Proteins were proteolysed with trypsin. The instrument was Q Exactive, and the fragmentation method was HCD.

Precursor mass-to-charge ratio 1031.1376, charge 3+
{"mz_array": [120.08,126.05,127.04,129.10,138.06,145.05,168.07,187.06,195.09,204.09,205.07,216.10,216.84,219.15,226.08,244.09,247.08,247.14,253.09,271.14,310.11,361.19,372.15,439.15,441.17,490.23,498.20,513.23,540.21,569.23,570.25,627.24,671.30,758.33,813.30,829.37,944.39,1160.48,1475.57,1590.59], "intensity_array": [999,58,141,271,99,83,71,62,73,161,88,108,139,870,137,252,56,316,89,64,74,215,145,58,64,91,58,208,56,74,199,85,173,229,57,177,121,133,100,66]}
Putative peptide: FVNEQSANGVKITLDGEESEDASTGHDEL
Probability correct: 0.90
Close rivals: none
Modified residues: none
Molecular formula: C128H199N35O54
Precursor mass error: +0.3 ppm
Share of listed intensity explained: 75%
Backbone bonds with an ion: 12 of 28
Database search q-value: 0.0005
Observed mass: 3090.391 Da
Fragment annotation: immonium F = 120.08 | int GH = 195.09 | int QS = 216.10 | a2+ = 219.15 | int NE-H2O = 226.08 | int NE = 244.09 | b2+ = 247.14 | int HD = 253.09 | int NGV = 271.14 | int GHD = 310.11 | b3+ = 361.19 | int NEQ = 372.15 | int GHDE = 439.15 | b4+ = 490.23 | y4+ = 513.23 | y5+ = 570.25 | y6+ = 671.30 | y7+ = 758.33 | y8+ = 829.37 | y9+ = 944.39 | y11+ = 1160.48 | y14+ = 1475.57 | y15+ = 1590.59